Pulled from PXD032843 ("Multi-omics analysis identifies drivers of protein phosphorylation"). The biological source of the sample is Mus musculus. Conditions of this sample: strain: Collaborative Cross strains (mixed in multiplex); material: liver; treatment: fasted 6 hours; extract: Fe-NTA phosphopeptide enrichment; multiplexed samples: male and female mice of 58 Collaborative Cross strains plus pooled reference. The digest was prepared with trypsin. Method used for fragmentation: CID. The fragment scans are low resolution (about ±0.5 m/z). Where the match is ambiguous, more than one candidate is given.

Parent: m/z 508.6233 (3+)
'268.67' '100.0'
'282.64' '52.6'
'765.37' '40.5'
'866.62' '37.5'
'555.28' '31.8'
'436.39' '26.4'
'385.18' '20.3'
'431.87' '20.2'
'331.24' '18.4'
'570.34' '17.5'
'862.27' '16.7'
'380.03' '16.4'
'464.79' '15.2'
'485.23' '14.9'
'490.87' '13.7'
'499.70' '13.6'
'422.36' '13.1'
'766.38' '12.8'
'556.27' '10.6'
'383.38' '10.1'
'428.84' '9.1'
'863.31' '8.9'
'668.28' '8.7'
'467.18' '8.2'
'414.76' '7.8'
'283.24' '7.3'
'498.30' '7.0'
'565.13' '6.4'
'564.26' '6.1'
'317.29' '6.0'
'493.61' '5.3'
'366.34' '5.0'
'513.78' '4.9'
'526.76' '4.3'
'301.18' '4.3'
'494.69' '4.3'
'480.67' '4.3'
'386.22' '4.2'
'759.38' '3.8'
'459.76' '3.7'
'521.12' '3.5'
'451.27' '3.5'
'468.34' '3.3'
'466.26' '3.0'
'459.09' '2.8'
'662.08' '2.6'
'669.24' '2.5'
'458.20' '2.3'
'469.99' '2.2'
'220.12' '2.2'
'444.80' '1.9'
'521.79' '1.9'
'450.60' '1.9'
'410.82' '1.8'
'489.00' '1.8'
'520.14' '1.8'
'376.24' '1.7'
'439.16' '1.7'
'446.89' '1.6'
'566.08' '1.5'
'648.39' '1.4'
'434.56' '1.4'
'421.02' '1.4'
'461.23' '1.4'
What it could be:
  (tmt)-APS(ph)PPPLGLPLR: 99%
Formula: C65[13C]4H116N16[15N]O19P
Calculated mass: 1522.8476 Da
Precursor mass error: +0.3 ppm
Intensity explained: 44%
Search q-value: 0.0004
Protein match: Protein Shroom2 (Shroom2, A2ALU4)
Position in protein: 316-327
Taxon: Mus musculus
Observed mass: 1522.848 Da
Interpreted peaks: y3 = 385.18, y4 = 498.30, y5 = 555.28, y6 = 668.28, y7 = 765.37, y7(2+) = 383.38, y8(2+) = 431.87, b1 = 301.18, b3 = 565.13, b4 = 662.08, b5 = 759.38, b6(2+) = 428.84, b7(2+) = 485.23, b8(2+) = 513.78, b9(2+) = 570.34, b3-98 = 467.18, b4-98 = 564.26, b7-98(2+) = 436.39, b8-98(2+) = 464.79, b9-98(2+) = 521.12, y3 isotope = 386.22, b3-98 isotope = 468.34, y5 isotope = 556.27, b3 isotope = 566.08, y6 isotope = 669.24, y7 isotope = 766.38